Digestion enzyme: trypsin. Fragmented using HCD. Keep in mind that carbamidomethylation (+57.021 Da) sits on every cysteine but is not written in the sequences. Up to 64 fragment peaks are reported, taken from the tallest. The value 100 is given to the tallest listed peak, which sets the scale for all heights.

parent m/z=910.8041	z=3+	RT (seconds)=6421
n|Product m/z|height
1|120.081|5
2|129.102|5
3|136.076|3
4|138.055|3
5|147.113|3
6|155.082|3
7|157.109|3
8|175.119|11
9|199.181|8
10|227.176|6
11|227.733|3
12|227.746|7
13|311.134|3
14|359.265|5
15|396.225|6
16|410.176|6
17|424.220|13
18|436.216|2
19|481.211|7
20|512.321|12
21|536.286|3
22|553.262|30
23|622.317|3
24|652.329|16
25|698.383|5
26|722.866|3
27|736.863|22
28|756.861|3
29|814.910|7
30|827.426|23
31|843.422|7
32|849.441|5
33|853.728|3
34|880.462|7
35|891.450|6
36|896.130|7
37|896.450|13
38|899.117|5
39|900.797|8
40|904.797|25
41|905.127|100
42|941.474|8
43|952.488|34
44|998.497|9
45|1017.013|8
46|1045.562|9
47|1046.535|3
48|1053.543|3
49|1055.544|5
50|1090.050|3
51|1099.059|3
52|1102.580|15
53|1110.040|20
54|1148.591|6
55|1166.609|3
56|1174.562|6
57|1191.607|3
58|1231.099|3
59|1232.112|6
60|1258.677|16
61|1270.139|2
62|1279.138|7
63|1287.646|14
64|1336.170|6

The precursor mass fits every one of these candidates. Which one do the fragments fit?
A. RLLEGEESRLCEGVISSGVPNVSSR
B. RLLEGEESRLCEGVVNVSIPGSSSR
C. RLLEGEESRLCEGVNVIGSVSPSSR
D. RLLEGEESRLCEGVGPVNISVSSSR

D - RLLEGEESRLCEGVGPVNISVSSSR. Tally of matched b and y ions: 15 for A, 16 for B, 15 for C and 22 for D.

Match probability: 0.99
Interpreted peaks: parent-NH3+++ 905.127, y18++ 952.488, parent-H2O+++ 904.797, b7 827.426, b12++ 736.863, y21++ 1110.040, y13 1258.677, y11 1102.580, y24++ 1287.646, b8-H2O 896.450, b4 512.321, y1 175.119, b18++ 998.497, y10 1045.562, y19++ 1017.013, b17++ 941.474, internal-LL-CO 199.181, b14++ 814.910, y24-NH3++ 1279.138, b15++ 843.422, y22++ 1174.562, internal-LL 227.176, b6 698.383, y8 849.441, y23++ 1231.099, b13-NH3++ 756.861, b20-NH3++ 1090.050, b19-NH3++ 1046.535, y6 622.317, y1-H2O 157.109, b10-NH3 1166.609, b9-NH3 1053.543, b22++ 1191.607, internal-GP 155.082, b24-NH3++ 1270.139, y4 436.216